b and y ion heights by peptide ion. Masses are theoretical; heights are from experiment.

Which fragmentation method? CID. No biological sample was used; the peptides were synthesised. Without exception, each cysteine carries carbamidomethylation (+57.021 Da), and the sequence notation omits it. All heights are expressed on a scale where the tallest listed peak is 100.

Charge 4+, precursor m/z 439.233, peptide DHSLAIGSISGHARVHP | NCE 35
170.105:1 [y4+++] 193.784:1 [y5+++] 227.108:1 [b4++] 239.470:1 [y6+++]
253.093:3 [b2+] 253.130:3 [y2+] 258.477:1 [y7+++] 262.627:3 [b5++]
287.488:5 [y8+++] 290.172:1 [y5++] 319.169:4 [b6++] 325.182:8 [y9+++]
340.125:1 [b3+] 347.680:3 [b7++] 352.198:1 [y3+] 354.193:10 [y10+++]
358.701:1 [y6++] 373.200:47 [y11+++] 387.212:26 [y7++] 391.196:3 [b8++]
410.895:20 [y12+++] 430.728:71 [y8++] 434.574:1 [y13+++] 447.738:1 [b9++]
453.209:4 [b4+] 468.244:1 [b14+++] 472.269:1 [y14+++] 487.270:22 [y9++]
491.254:6 [b10++] 508.299:1 [y4+] 519.764:1 [b11++] 524.246:51 [b5+]
530.786:18 [y10++] 546.953:18 [b16+++] 546.966:18 [y16+++] 559.297:100 [y11++]
579.336:1 [y5+] 588.294:1 [b12++] 615.839:6 [y12++] 637.330:16 [b6+]
651.357:1 [y13++] 694.352:5 [b7+] 701.863:1 [b14++] 716.395:1 [y6+]
751.397:1 [b15++] 751.415:1 [y15++] 773.417:1 [y7+] 781.384:3 [b8+]
894.468:1 [b9+] 981.500:1 [b10+]

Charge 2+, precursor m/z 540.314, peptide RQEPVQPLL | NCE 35
245.186:3 [y2+] 256.135:1 [b4++] 285.167:1 [b2+] 305.669:1 [b5++]
342.239:87 [y3+] 369.698:6 [b6++] 414.210:10 [b3+] 418.225:35 [b7++]
470.297:9 [y4+] 474.767:100 [b8++] 511.262:1 [b4+] 569.366:1 [y5+]
610.331:16 [b5+] 666.419:9 [y6+] 738.389:48 [b6+] 795.461:1 [y7+]
835.442:1 [b7+] 948.526:5 [b8+]

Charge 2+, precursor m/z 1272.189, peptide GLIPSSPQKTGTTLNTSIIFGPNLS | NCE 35
381.250:1 [b4+] 430.230:14 [y4+] 468.282:1 [b5+] 487.251:29 [y5+]
555.314:3 [b6+] 584.322:1 [b12++] 634.320:57 [y6+] 652.366:1 [b7+]
691.388:2 [b14++] 747.404:43 [y7+] 748.409:12 [b15++] 780.425:3 [b8+]
842.449:6 [b17++] 860.488:7 [y8+] 882.481:4 [y17++] 908.520:8 [b9+]
946.510:5 [y18++] 947.520:16 [y9+] 955.533:5 [b19++] 995.036:18 [y19++]
1009.568:18 [b10+] 1038.552:14 [y20++] 1048.567:13 [y10+] 1057.578:7 [b21++]
1066.589:10 [b11+] 1106.105:8 [b22++] 1162.610:25 [y11+] 1163.126:25 [b23++]
1167.637:20 [b12+] 1187.137:8 [y23++] 1243.679:5 [y24++] 1376.742:7 [y13+]
1381.769:26 [b14+] 1477.790:4 [y14+] 1495.812:22 [b15+] 1534.811:10 [y15+]
1596.859:21 [b16+] 1635.859:7 [y16+] 1683.891:11 [b17+] 1763.954:6 [y17+]
1796.975:74 [b18+] 1892.012:4 [y18+] 1910.059:100 [b19+] 1989.065:10 [y19+]

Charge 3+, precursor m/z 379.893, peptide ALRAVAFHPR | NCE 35
136.589:1 [y2++] 171.118:2 [b3++] 175.119:11 [y1+] 185.128:2 [b2+]
205.119:22 [y3++] 206.637:1 [b4++] 256.171:4 [b5++] 272.172:100 [y2+]
278.653:16 [y4++] 291.690:1 [b6++] 314.172:8 [y5++] 341.230:3 [b3+]
363.706:2 [y6++] 365.224:3 [b7++] 399.224:1 [y7++] 409.231:46 [y3+]
412.267:7 [b4+] 433.753:33 [b8++] 477.275:7 [y8++] 482.280:1 [b9++]
511.335:14 [b5+] 533.817:3 [y9++] 556.299:17 [y4+] 582.372:39 [b6+]
627.336:8 [y5+] 726.405:1 [y6+] 729.441:46 [b7+] 797.442:1 [y7+]
866.500:1 [b8+]

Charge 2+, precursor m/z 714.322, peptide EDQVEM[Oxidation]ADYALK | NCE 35
245.077:1 [b2+] 260.197:6 [y2+] 331.234:11 [y3+] 373.135:7 [b3+]
414.202:1 [y7++] 472.204:9 [b4+] 478.723:1 [y8++] 494.297:17 [y4+]
528.258:2 [y9++] 592.287:14 [y10++] 601.246:7 [b5+] 609.324:20 [y5+]
649.800:3 [y11++] 680.361:37 [y6+] 748.282:4 [b6+] 819.319:4 [b7+]
827.397:52 [y7+] 934.346:6 [b8+] 956.439:100 [y8+] 1055.508:25 [y9+]
1097.409:6 [b9+] 1168.446:5 [b10+] 1183.566:2 [y10+] 1281.530:12 [b11+]
1298.593:1 [y11+]

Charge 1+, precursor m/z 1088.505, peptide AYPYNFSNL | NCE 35
332.160:1 [b3+] 333.177:1 [y3+] 480.245:1 [y4+] 495.224:1 [b4+]
594.288:4 [y5+] 609.267:5 [b5+] 756.335:11 [b6+] 757.352:1 [y6+]
843.367:4 [b7+] 854.404:100 [y7+] 957.410:8 [b8+] 1017.468:1 [y8+]

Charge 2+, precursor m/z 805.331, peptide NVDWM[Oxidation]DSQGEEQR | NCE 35
303.178:18 [y2+] 329.146:10 [b3+] 417.191:1 [y7++] 432.220:42 [y3+]
515.225:17 [b4+] 548.222:6 [y9++] 561.263:17 [y4+] 618.284:100 [y5+]
641.262:34 [y10++] 662.260:24 [b5+] 698.775:84 [y11++] 746.343:24 [y6+]
748.310:18 [y12++] 777.287:26 [b6+] 833.375:46 [y7+] 864.319:11 [b7+]
948.402:74 [y8+] 992.378:38 [b8+] 1049.399:8 [b9+] 1095.437:69 [y9+]
1178.442:26 [b10+] 1281.516:35 [y10+] 1307.484:11 [b11+] 1396.543:75 [y11+]
1435.543:12 [b12+]

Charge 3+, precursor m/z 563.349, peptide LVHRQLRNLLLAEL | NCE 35
213.160:1 [b2+] 253.664:1 [b4++] 261.145:4 [y2+] 332.182:3 [y3+]
350.219:1 [b3+] 374.235:1 [b6++] 445.266:2 [y4+] 452.285:1 [b7++]
471.293:1 [y8++] 506.320:1 [b4+] 509.307:1 [b8++] 527.835:1 [y9++]
558.350:1 [y5+] 591.864:1 [y10++] 622.391:10 [b10++] 669.914:1 [y11++]
671.434:1 [y6+] 678.933:28 [b11++] 714.452:45 [b12++] 738.444:3 [y12++]
747.462:1 [b6+] 778.973:100 [b13++] 785.477:1 [y7+] 787.978:1 [y13++]
903.564:1 [b7+] 941.578:1 [y8+] 1017.606:1 [b8+]

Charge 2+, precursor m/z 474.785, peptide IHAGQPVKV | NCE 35
190.108:1 [b4++] 246.181:17 [y2+] 251.150:59 [b2+] 254.137:1 [b5++]
302.664:4 [b6++] 314.195:1 [y6++] 322.187:17 [b3+] 345.250:1 [y3+]
352.198:2 [b7++] 379.209:1 [b4+] 416.245:8 [b8++] 418.243:54 [y8++]
442.302:15 [y4+] 507.267:16 [b5+] 570.361:1 [y5+] 604.320:1 [b6+]
627.382:17 [y6+] 698.420:100 [y7+] 703.389:52 [b7+] 831.484:1 [b8+]
835.478:1 [y8+]

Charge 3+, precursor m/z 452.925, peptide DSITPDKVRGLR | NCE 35
173.116:2 [y3++] 175.119:8 [y1+] 203.066:6 [b2+] 251.166:1 [y4++]
288.203:3 [y2+] 300.701:1 [y5++] 316.150:3 [b3+] 345.224:1 [y3+]
364.748:34 [y6++] 379.190:1 [b7++] 417.198:10 [b4+] 422.262:4 [y7++]
428.724:1 [b8++] 470.788:70 [y8++] 501.326:1 [y4+] 506.775:1 [b9++]
514.251:1 [b5+] 521.312:100 [y9++] 535.285:1 [b10++] 577.854:45 [y10++]
591.828:1 [b11++] 600.394:1 [y5+] 621.370:2 [y11++] 629.278:1 [b6+]
728.489:1 [y6+] 757.373:1 [b7+] 843.516:1 [y7+] 856.441:1 [b8+]
940.569:1 [y8+] 1041.616:1 [y9+]

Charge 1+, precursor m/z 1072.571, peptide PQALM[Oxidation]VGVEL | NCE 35
297.156:1 [b3+] 360.213:2 [y3+] 410.240:12 [b4+] 417.234:2 [y4+]
516.303:7 [y5+] 557.275:24 [b5+] 656.344:55 [b6+] 663.338:10 [y6+]
713.365:17 [b7+] 776.422:9 [y7+] 812.433:83 [b8+] 847.459:3 [y8+]
941.476:100 [b9+] 975.518:1 [y9+]

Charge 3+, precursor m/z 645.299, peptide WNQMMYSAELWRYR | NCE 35
247.645:1 [y3++] 301.130:8 [b2+] 338.182:1 [y2+] 397.227:8 [y5++]
429.188:4 [b3+] 494.283:1 [y3+] 497.267:6 [y7++] 540.783:20 [y8++]
560.229:68 [b4+] 622.315:41 [y9++] 680.363:2 [y4+] 687.835:42 [y10++]
691.269:6 [b5+] 753.355:53 [y11++] 793.447:65 [y5+] 817.384:100 [y12++]
874.406:39 [y13++] 880.390:7 [b13++] 922.489:1 [y6+] 941.364:1 [b7+]
993.526:1 [y7+] 1012.402:1 [b8+] 1080.558:1 [y8+] 1141.444:1 [b9+]
1374.662:1 [y10+]

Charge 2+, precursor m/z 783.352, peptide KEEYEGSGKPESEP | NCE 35
245.113:1 [y2+] 258.145:2 [b2+] 332.145:1 [y3+] 387.187:4 [b3+]
412.177:1 [b7++] 444.209:2 [y9++] 461.188:3 [y4+] 550.251:6 [b4+]
553.262:2 [b10++] 558.241:19 [y5+] 590.262:1 [y11++] 617.783:6 [b11++]
661.299:4 [b12++] 679.293:21 [b5+] 686.336:3 [y6+] 719.304:9 [y13++]
725.820:100 [b13++] 736.315:8 [b6+] 743.357:9 [y7+] 823.347:16 [b7+]
830.389:4 [y8+] 880.368:7 [b8+] 887.411:18 [y9+] 1008.463:38 [b9+]
1016.453:5 [y10+] 1105.516:7 [b10+] 1179.516:7 [y11+] 1234.559:4 [b11+]
1308.559:6 [y12+] 1321.591:4 [b12+] 1437.602:6 [y13+] 1450.633:2 [b13+]